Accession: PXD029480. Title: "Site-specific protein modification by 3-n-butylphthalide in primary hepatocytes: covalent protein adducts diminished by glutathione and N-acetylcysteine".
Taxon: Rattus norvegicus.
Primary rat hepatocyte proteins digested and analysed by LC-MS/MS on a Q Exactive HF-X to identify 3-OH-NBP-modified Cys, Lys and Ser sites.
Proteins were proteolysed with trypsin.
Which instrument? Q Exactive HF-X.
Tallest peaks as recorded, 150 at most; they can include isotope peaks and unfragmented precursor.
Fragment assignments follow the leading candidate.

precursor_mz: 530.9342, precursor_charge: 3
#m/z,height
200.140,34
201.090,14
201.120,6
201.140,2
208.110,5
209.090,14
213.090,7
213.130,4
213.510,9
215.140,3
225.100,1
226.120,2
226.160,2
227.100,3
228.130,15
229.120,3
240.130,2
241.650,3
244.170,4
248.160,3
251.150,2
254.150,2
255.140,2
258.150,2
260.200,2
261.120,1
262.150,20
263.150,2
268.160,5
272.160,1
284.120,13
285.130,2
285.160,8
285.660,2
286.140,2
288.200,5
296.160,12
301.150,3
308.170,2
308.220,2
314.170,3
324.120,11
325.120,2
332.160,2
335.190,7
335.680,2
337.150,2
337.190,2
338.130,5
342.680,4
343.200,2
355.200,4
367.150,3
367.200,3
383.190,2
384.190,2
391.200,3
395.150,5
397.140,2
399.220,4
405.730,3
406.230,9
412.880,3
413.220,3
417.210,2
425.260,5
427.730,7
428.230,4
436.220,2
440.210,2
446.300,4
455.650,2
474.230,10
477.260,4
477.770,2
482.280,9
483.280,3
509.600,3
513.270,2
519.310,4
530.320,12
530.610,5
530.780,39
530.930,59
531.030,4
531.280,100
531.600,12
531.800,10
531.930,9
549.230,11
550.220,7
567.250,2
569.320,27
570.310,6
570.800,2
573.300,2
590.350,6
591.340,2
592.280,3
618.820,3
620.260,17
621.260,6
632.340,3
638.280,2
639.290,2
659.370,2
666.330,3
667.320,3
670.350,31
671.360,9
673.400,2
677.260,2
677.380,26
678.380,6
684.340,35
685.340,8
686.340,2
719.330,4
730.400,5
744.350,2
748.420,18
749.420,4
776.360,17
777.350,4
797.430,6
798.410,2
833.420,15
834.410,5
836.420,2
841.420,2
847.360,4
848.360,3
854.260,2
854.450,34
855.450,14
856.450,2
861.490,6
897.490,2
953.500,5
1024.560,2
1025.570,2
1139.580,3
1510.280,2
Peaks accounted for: 288.20 -> y2 +IR | 425.26 -> y3 +H | 482.28 -> y4 +G | 241.65 -> y4++ | 569.32 -> y5 +S | 285.16 -> y5++ | 684.34 -> y6 +D | 342.68 -> y6++ | 797.43 -> y7 +L | 399.22 -> y7++ | 854.45 -> y8 +G | 427.73 -> y8++ | 953.50 -> y9 +V | 477.26 -> y9++ | 1024.56 -> y10 +A | 1139.58 -> y11 +D | 618.82 -> y12++ +P | 226.12 -> b2 +QP | 567.25 -> b5 +EPD | 638.28 -> b6 +A | 666.33 -> y6-H2O | 667.32 -> y6-NH3 | 208.11 -> b2-H2O | 209.09 -> b2-NH3 | 337.15 -> b3-H2O | 338.13 -> b3-NH3 | 549.23 -> b5-H2O | 550.22 -> b5-NH3 | 620.26 -> b6-H2O | 719.33 -> b7-H2O | 776.36 -> b8-H2O | 777.35 -> b8-NH3 | 286.14 -> int DAV | 308.17 -> int GHI | 285.66 -> y5++ 13C | 428.23 -> y8++ 13C | 483.28 -> y4 13C | 621.26 -> b6-H2O 13C | 685.34 -> y6 13C | 686.34 -> y6 13C2 | 855.45 -> y8 13C | 856.45 -> y8 13C2 | 1025.57 -> y10 13C
Possible identities:
1. QPEPDAVGLDSGHIR	high
Modifications: none; Chemical formula: C67H107N21O24; Precursor error: +0.6 ppm; Share of listed intensity explained: 30%; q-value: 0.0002; Protein: Thiosulfate sulfurtransferase (Tst, P24329); Protein positions: 192-206; Protein's organism: Rattus norvegicus; Order not fixed by the main ion series: Q1-P2, I14-R15